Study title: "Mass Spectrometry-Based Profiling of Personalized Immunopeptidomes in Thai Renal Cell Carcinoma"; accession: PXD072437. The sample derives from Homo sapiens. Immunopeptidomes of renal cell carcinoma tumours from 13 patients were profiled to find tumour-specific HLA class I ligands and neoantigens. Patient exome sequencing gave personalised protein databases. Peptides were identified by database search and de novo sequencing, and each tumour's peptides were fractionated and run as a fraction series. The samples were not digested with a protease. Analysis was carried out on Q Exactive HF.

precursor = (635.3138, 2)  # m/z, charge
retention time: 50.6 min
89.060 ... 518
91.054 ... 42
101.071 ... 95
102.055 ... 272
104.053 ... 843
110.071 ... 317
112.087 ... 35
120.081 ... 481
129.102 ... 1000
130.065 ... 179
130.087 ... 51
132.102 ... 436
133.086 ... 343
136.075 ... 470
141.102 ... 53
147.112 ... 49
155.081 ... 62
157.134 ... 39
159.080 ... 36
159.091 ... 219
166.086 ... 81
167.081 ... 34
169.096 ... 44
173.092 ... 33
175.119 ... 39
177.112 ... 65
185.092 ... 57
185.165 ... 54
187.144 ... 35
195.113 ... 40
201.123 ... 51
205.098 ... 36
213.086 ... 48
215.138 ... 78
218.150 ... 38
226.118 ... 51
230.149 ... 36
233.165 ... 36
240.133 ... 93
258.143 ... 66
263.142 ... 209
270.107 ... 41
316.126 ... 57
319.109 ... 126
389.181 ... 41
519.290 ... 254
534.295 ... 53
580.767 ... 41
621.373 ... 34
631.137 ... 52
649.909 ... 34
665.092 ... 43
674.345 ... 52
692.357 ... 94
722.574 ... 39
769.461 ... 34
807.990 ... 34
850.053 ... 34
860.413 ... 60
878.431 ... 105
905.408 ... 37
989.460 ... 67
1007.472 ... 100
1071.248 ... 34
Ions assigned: 102.055: imm(E), 104.053: imm(M), 132.102: y1, 136.075: imm(Y), 159.091: imm(W), 230.149: a2, 240.133: b2-H2O, 258.143: b2, 263.142: y2, 534.295: b4, 674.345: b6-H2O, 692.357: b6, 860.413: b7-H2O, 878.431: b7, 989.460: b8-H2O, 1007.472: b8
Candidate: KELYGTWEML
P(correct): 0.99
PTMs: none | Chemical formula: C59H88N12O17S | Error: +1.5 ppm | Share of listed intensity explained: 39% | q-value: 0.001 | Neutral mass: 1268.613 Da